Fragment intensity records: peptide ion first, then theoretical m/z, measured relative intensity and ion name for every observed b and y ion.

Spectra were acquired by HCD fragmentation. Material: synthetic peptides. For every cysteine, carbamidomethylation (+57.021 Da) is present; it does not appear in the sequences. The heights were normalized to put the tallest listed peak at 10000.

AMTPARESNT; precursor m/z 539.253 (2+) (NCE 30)
774.374|10000 [y7] 203.085|4722 [b2] 387.691|4402 [y7^2+] 875.422|3711 [y8] 304.133|2163 [b3] 438.215|1769 [y8^2+] 757.366|876 [b7] 120.066|793 [y1] 677.321|788 [y6] 958.441|393 [b9]
844.398|291 [b8] 606.284|280 [y5] 234.108|263 [y2] 479.724|108 [b9^2+] 628.324|83 [b6] 321.140|64 [y3] 1006.462|56 [y9]

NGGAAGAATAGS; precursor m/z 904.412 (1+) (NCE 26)
671.311|10000 [b9] 742.348|9956 [b10] 499.226|9907 [b7] 570.263|7769 [b8] 534.252|7432 [y7] 428.189|5444 [b6]

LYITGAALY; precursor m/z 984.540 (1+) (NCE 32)
277.155|10000 [b2] 690.382|1898 [b7] 619.345|1801 [b6] 390.239|1547 [b3] 295.165|1425 [y2] 491.286|1097 [b4] 548.308|602 [b5] 182.081|404 [y1] 366.202|191 [y3] 803.466|129 [b8]
437.239|61 [y4] 708.393|51 [y7] 494.261|33 [y5]

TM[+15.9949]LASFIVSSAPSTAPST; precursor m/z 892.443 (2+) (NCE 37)
304.150|10000 [y3] 249.090|2988 [b2] 362.174|2120 [b3] 207.098|1680 [y2] 780.396|1346 [b7] 433.212|1261 [b4] 660.320|1229 [y7] 667.312|1102 [b6] 375.187|858 [y4] 520.244|339 [b5]
879.464|322 [b8]

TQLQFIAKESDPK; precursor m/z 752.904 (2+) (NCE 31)
244.166|10000 [y2] 1261.642|4382 [b11] 230.114|4302 [b2] 1034.552|1617 [y9] 774.399|1486 [y7] 1275.694|1278 [y11] 887.483|1151 [y8] 343.198|1141 [b3] 1162.610|1073 [y10] 618.325|883 [b5]
638.351|833 [y11^2+] 147.113|812 [y1] 731.409|647 [b6] 703.362|542 [y6] 471.256|485 [b4] 1146.615|442 [b10] 802.446|356 [b7] 575.267|338 [y5] 1059.583|338 [b9] 446.225|293 [y4]
517.779|200 [y9^2+]

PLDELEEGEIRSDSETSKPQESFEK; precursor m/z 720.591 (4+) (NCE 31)
864.410|10000 [y7] 890.407|8364 [y23^3+] 211.144|4932 [b2] 326.171|4033 [b3] 432.709|3320 [y7^2+] 809.050|3149 [y21^3+] 771.356|3069 [y20^3+] 928.102|3054 [y24^3+] 455.214|2954 [b4] 147.113|2812 [y1]
852.065|2241 [y22^3+] 623.306|1864 [y16^3+] 728.341|1685 [y19^3+] 1027.487|1685 [y18^2+] 510.256|1659 [y4] 1156.530|1608 [y20^2+] 1092.009|1498 [y19^2+] 685.327|1472 [y18^3+] 698.833|1277 [y12^2+] 568.298|1265 [b5]
850.386|1102 [b15^2+] 590.796|1093 [y10^2+] 496.756|1040 [y8^2+] 697.340|981 [b6] 1213.072|842 [y21^2+] 934.455|717 [y16^2+] 639.298|712 [y5] 276.155|689 [y2] 742.349|676 [b13^2+] 900.910|643 [b16^2+]
826.383|571 [b7] 944.426|497 [b17^2+] 883.404|490 [b8] 423.224|469 [y3] 767.357|453 [y6] 1008.474|400 [b18^2+] 655.317|395 [y11^2+] 992.505|371 [y8] 641.320|357 [b11^2+]

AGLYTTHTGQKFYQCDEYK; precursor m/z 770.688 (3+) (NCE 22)
1034.957|10000 [y16^2+] 1000.944|9014 [b17^2+] 953.425|8774 [y15^2+] 852.378|5571 [y13^2+] 310.176|4763 [y2] 242.150|4070 [b3] 902.902|3828 [y14^2+] 1005.398|2240 [y7] 653.333|1685 [b12^2+] 936.423|1328 [b16^2+]
147.113|965 [y1]

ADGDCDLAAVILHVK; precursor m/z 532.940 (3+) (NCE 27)
705.874|10000 [y13^2+] 609.408|7827 [y5] 779.514|5601 [y7] 187.071|5581 [b2] 708.477|4712 [y6] 619.850|4531 [y11^2+] 496.324|4385 [y4] 763.388|4360 [y14^2+] 850.551|3977 [y8] 383.240|2374 [y3]
747.261|1848 [b7] 634.177|1843 [b6] 818.299|1687 [b8] 354.742|1616 [y6^2+] 889.336|1243 [b9] 677.363|1237 [y12^2+] 390.261|1234 [y7^2+] 305.208|1080 [y5^2+] 246.181|1005 [y2] 425.779|1000 [y8^2+]
963.635|858 [y9] 147.113|809 [y1] 539.835|786 [y10^2+] 244.093|602 [b3] 1078.662|585 [y10] 359.120|547 [b4] 482.321|482 [y9^2+] 988.404|357 [b10] 519.150|233 [b5] 248.666|114 [y4^2+]
676.319|81 [b13^2+] 1238.693|64 [y11] 1101.488|49 [b11]

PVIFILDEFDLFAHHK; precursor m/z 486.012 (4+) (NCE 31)
457.281|10000 [b4] 629.796|8794 [y10^2+] 310.213|6196 [b3] 570.365|4751 [b5] 507.761|4084 [y8^2+] 197.128|3438 [b2] 639.336|2668 [y5] 572.283|2439 [y9^2+] 867.447|2296 [y7] 284.172|2097 [y2]
492.268|2065 [y4] 421.231|1990 [y3] 752.420|1774 [y6] 686.338|1335 [y11^2+] 1014.516|1230 [y8] 147.113|727 [y1]

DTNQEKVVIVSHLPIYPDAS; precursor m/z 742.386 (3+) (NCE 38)
389.167|10000 [y4] 675.854|8354 [b12^2+] 732.396|8198 [b13^2+] 106.050|5488 [y1] 914.458|5269 [b8] 815.389|5171 [b7] 1213.642|4519 [b11] 177.087|3921 [y2] 588.226|3274 [b5] 217.082|2720 [b2]
1027.542|2703 [b9] 780.923|2544 [b14^2+] 837.465|2379 [b15^2+] 514.275|1781 [b9^2+] 459.183|1730 [b4] 552.230|1729 [y5] 1126.610|1709 [b10] 607.325|1147 [b11^2+] 331.125|1017 [b3] 716.321|912 [b6]
292.114|792 [y3] 1350.701|721 [b12] 563.809|571 [b10^2+] 457.733|569 [b8^2+]

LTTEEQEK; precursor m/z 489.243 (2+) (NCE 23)
763.347|10000 [y6] 215.139|4944 [b2] 864.395|2444 [y7] 382.177|1190 [y6^2+] 662.299|1177 [y5] 533.257|703 [y4] 432.701|640 [y7^2+] 147.113|259 [y1] 404.214|185 [y3] 445.229|140 [b4]
831.373|139 [b7] 276.155|80 [y2] 316.187|60 [b3] 702.330|55 [b6] 574.272|41 [b5]

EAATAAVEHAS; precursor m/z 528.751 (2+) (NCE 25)
613.294|10000 [y6] 684.331|7476 [y7] 542.257|5229 [y5] 785.379|3723 [y8] 443.188|3215 [y4] 201.087|3130 [b2] 856.416|3120 [y9] 272.124|1781 [b3] 393.193|1772 [y8^2+] 314.146|1722 [y3]
373.172|1074 [b4] 444.209|893 [b5] 428.712|883 [y9^2+] 515.246|421 [b6] 342.669|298 [y7^2+] 177.087|258 [y2] 476.230|204 [b10^2+] 927.453|195 [y10] 106.050|159 [y1] 440.712|123 [b9^2+]
464.230|120 [y10^2+] 880.416|77 [b9] 307.151|49 [y6^2+]

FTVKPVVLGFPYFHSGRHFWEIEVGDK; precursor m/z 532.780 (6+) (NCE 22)
418.230|10000 [y4] 319.161|8887 [y3] 547.272|6606 [y5] 702.006|6582 [y17^3+] 771.476|5947 [b7] 672.408|3306 [b6] 471.295|3015 [b9^2+] 844.771|2756 [b21^3+] 770.036|2563 [y19^3+] 941.582|2499 [b9]
209.618|1837 [y4^2+] 147.113|1532 [y1] 442.784|1525 [b8^2+] 249.123|1498 [b2] 386.242|1272 [b7^2+] 751.029|1139 [y18^3+] 544.829|834 [b10^2+] 780.384|725 [y13^2+] 262.140|709 [y2] 669.655|668 [y16^3+]
660.356|663 [y6] 336.708|630 [b6^2+] 801.756|580 [b20^3+]